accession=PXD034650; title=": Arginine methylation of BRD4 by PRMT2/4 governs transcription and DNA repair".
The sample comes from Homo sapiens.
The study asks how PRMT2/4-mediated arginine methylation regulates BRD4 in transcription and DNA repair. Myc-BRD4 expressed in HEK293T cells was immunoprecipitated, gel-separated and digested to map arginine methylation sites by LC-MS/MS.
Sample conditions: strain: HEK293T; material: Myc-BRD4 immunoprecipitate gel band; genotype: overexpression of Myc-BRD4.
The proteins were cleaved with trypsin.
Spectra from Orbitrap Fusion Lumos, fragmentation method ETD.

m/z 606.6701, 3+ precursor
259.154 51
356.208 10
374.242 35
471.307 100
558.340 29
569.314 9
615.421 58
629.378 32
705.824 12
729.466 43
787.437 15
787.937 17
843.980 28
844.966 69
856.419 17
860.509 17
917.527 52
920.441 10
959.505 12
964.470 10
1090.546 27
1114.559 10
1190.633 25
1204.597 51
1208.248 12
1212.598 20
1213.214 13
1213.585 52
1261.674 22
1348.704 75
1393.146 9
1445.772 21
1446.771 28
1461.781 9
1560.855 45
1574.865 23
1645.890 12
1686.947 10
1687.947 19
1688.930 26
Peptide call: DLKIKNMGSWASLVQK
Chance of being right: 0.99
PTMs: none; Chemical formula: C81H136N22O23S; Precursor error: +0.8 ppm; Backbone bonds with an ion: 13 of 15; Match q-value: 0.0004; Species: Homo sapiens
What each peak is: z2 = 259.15; c3 = 374.24; z4 = 471.31; z5 = 558.34; c5 = 615.42; z6 = 629.38; c6 = 729.47; z14^2+ = 787.44; z14^2+ M+1 = 787.94; z15^2+ = 843.98; c15^2+ = 844.97; c7 = 860.51; c8 = 917.53; z9 = 959.51; z10 = 1090.55; c10 = 1190.63; z11 = 1204.60; c11 = 1261.67; c12 = 1348.70; z13 = 1445.77; z13 M+1 = 1446.77; c13 = 1461.78; c14 = 1560.86; z15 = 1686.95; z15 M+1 = 1687.95; c15 = 1688.93